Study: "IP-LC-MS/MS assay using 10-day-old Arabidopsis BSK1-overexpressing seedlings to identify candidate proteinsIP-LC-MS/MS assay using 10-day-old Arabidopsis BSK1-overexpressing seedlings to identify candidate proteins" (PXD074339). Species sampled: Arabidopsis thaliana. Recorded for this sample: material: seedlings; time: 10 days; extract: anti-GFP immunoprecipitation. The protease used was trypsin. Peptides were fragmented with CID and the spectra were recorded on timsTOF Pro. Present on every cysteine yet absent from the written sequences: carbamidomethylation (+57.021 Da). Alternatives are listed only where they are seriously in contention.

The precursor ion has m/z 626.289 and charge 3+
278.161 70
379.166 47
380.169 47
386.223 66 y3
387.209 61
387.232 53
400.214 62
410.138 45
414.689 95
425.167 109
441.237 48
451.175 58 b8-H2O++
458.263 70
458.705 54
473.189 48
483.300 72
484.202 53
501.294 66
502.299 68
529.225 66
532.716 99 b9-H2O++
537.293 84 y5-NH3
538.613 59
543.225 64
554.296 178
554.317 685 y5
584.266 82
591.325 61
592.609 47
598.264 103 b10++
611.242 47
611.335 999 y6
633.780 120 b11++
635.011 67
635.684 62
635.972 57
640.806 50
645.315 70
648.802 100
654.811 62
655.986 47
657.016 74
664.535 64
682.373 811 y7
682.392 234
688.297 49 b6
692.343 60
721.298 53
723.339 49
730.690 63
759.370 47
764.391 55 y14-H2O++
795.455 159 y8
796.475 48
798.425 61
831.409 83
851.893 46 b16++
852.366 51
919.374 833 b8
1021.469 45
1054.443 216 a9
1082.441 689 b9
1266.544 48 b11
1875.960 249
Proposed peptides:
- DTDERACAYIAGPAPNR (fairly high, 90%)
Mods: only the fixed ones; Molecular formula: C77H121N25O28S; Share of listed intensity explained: 60%; Order taken from the database: D1-A6, C7-A8, P13-A14, P15-N16